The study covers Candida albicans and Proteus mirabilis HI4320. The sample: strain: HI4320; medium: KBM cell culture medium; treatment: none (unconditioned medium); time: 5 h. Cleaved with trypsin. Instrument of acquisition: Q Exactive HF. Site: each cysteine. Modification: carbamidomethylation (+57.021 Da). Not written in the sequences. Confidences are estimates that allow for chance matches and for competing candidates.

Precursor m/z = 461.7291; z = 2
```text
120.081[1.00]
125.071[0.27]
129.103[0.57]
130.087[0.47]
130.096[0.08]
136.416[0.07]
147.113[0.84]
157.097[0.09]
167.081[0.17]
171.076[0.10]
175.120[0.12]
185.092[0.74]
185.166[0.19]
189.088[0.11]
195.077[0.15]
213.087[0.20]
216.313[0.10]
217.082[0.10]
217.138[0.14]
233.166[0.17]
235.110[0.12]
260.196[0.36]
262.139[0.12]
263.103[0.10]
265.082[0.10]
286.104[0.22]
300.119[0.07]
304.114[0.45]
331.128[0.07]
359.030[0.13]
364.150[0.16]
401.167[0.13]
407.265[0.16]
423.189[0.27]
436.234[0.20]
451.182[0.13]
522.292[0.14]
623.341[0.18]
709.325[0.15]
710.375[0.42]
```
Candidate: DPSTDFIK (0.99)
Error: -0.8 ppm | Intensity explained: 74% | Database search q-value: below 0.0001 | Source protein: Signal peptidase I (lepB, B4F048) | Position in protein: 139-146 | Organism: Proteus mirabilis | Neutral mass: 921.444 Da | Stretches of unproven order: D1-P2
Ion assignments: imm. F = 120.081; y1-H2O = 129.103; y1-NH3 = 130.087; y1 = 147.113; int. ST-H2O = 171.076; a2 = 185.092; int. ST = 189.088; b2-H2O = 195.077; b2 = 213.087; int. TD = 217.082; int. DF-CO = 235.110; y2 = 260.196; int. DF = 263.103; int. STD-H2O = 286.104; b3 = 300.119; int. STD = 304.114; int. TDF = 364.150; b4 = 401.167; y3 = 407.265; int. STDF = 451.182; y4 = 522.292; y5 = 623.341; y6 = 710.375